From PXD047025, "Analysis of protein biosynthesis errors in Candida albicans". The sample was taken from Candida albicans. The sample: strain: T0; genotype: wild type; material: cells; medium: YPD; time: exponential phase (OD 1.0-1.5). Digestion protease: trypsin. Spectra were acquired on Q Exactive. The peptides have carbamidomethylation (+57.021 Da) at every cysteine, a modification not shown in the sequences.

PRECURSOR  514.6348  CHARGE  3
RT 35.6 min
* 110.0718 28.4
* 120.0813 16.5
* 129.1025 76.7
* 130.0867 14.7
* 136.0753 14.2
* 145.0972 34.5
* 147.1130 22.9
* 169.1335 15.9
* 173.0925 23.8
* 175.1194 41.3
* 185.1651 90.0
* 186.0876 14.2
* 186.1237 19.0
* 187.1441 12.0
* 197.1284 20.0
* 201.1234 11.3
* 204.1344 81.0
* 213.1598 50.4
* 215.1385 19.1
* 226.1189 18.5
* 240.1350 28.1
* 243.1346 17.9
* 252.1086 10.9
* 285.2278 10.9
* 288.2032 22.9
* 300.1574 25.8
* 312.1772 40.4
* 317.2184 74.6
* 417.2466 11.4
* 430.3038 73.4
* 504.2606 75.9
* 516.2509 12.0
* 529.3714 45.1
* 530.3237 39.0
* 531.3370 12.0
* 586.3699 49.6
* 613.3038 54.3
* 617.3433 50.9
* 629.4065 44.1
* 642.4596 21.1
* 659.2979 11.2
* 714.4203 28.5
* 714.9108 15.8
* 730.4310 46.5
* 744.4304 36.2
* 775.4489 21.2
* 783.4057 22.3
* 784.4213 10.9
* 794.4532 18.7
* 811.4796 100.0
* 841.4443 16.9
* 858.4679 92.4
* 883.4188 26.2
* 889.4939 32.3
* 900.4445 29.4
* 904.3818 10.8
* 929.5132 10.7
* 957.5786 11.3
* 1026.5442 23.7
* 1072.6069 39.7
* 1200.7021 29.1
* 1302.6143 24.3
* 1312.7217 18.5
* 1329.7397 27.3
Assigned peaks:
147.1130: y1
204.1344: y2
317.2184: y3
430.3038: y4
529.3714: y5
642.4596: y6
957.5786: y9
1072.6069: y10
1200.7021: y11
1329.7397: y12
714.9108: y13²⁺
213.1598: b2
900.4445: b8
129.1025: y1-H2O
130.0867: y1-NH3
186.1237: y2-H2O
1312.7217: y12-NH3
883.4188: b8-NH3
185.1651: a2
Likeliest peptide: IVEKDNSNLVILGK
Match probability: 99%
Elemental formula: C68H120N18O22; Calculated monoisotopic mass: 1540.8825 Da; Error: +0.1 ppm; Backbone bonds with an ion: 11 of 13; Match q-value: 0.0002; Protein: Probable electron transfer flavoprotein subunit beta (CAALFM_CR09510CA, A0A1D8PTZ6); Species: Candida albicans; Neutral mass: 1540.883 Da; Order not shown by the fragments: N6-N8